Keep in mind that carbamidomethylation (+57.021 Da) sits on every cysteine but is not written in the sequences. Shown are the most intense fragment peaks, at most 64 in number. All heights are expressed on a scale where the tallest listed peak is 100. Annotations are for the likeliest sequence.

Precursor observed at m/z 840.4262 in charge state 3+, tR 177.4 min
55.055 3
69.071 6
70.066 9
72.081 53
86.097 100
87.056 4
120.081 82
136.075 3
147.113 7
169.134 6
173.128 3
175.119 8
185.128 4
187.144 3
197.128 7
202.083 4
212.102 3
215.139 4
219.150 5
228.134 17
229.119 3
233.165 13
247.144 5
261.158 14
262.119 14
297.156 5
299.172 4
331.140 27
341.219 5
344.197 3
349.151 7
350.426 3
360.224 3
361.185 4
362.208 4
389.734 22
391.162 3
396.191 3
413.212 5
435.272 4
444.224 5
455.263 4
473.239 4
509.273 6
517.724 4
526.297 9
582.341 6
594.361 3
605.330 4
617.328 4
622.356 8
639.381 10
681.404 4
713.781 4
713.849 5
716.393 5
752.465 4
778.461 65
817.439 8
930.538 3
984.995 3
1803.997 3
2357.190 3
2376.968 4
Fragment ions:
175.12: y1
435.27: y3
582.34: y4
681.40: y5
778.46: y6
389.73: y6 2+
261.16: b2
362.21: b3
344.20: b3-H2O
473.24: b4-H2O
233.17: a2
169.13: internal-PV-CO
197.13: internal-PV
202.08: internal-NS
219.15: internal-FV-CO
247.14: internal-FV
262.12: internal-FN
331.14: internal-FNS-H2O
349.15: internal-FNS
361.19: internal-VFN
391.16: internal-QDF
70.07: P immonium
72.08: V immonium
86.10: L/I immonium
87.06: N immonium
120.08: F immonium
Sequence: IFTEEGNQDFVFNSIPVFFIR
Reliability: fairly confident
Competing matches: none in contention
Error: +1.4 ppm
Matched intensity: 72%
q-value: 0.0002
Protein match: Catalase (CNAG_05256, J9VJW0)
Residues: 120-140
Species: Cryptococcus neoformans
Neutral mass: 2518.257 Da

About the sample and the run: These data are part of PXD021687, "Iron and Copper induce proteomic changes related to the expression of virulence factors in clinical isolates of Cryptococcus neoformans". Sampled organism(s): Cryptococcus neoformans VNI. Sample details: strain: clinical isolate 2807 (VNI); material: cytoplasmic protein extract of yeast cells; medium: minimal medium. Cleavage enzyme: trypsin. Instrument of acquisition: Q Exactive HF.